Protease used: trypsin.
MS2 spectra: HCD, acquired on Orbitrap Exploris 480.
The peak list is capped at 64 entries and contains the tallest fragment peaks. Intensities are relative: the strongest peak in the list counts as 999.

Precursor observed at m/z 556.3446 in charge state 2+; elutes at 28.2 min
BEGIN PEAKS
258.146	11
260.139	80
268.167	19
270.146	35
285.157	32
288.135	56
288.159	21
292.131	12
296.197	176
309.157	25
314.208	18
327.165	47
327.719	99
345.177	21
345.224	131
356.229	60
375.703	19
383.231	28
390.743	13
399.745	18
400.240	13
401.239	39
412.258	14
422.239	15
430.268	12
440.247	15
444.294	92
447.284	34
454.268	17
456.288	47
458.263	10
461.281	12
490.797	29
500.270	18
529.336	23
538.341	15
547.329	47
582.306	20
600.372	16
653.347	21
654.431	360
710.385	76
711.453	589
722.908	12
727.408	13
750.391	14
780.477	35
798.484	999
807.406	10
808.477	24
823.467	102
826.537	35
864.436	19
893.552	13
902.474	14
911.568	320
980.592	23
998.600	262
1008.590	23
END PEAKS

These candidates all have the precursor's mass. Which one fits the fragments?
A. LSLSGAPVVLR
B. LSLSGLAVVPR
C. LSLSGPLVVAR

Pick C, LSLSGPLVVAR. Per candidate, the matched b and y ions number 12 for A, 12 for B and 14 for C.

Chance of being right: 99%
Identified fragments:
258.146	internal-LSG
268.167	internal-GPL
296.197	b3-H2O
314.208	b3
327.719	y6(2+)
345.177	internal-SLSG
345.224	y3
356.229	y7(2+)
383.231	b4-H2O
390.743	y8-H2O(2+)
399.745	y8(2+)
401.239	b4
430.268	a5
440.247	b5-H2O
444.294	y4
447.284	y9-H2O(2+)
456.288	y9(2+)
458.263	b5
490.797	y10-H2O(2+)
654.431	y6
711.453	y7
780.477	y8-H2O
798.484	y8
893.552	y9-H2O
911.568	y9
980.592	y10-H2O
998.600	y10